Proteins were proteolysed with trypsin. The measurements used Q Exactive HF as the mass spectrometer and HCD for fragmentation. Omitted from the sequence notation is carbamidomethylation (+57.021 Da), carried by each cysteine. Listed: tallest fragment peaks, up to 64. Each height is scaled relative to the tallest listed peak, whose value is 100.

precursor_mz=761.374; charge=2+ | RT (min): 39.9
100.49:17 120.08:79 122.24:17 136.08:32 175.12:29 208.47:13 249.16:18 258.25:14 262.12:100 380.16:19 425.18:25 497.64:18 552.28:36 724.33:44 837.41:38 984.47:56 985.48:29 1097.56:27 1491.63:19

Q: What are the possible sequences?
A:
1. FNYLFLGDYVDR [0.99]

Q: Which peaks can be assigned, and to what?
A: 175.12 -> y1 | 552.28 -> y4 | 724.33 -> y6 | 837.41 -> y7 | 1097.56 -> y9 | 262.12 -> b2 | 425.18 -> b3 | 120.08 -> imm. F | 136.08 -> imm. Y

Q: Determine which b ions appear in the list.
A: b2 and b3.

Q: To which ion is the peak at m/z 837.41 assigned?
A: For m/z 837.41, the assignment is y7: the last 7 residues (LGDYVDR), charge 1+.